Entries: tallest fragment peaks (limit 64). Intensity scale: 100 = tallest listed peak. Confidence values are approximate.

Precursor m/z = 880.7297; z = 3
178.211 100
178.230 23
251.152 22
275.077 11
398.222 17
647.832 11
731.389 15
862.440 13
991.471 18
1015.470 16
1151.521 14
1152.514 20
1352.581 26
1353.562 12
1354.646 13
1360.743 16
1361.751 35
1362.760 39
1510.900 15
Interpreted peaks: 1352.581 is y(11)+ | 991.471 is y(8)+ | 1015.470 is b(8)+ | 731.389 is y(6)+ | 1151.521 is y(9)+ | 862.440 is y(7)+
Match: GLK[GG]GTWEELC[Carbamidomethyl]NSC[Carbamidomethyl]EMENEVLK 90%
Precursor error: +0.3 ppm | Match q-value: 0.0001 | Source protein: Fatty acid CoA ligase Acsl3 (ACSL3, O95573) | Organism: Homo sapiens | Measured neutral mass: 2639.167 Da | Order taken from the database: G1-E8, L9-C10, N11-S12, E16-K21

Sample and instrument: Origin (species): Homo sapiens. Proteolytic enzyme: trypsin. Mass spectrometer Orbitrap Fusion Lumos, fragmentation HCD.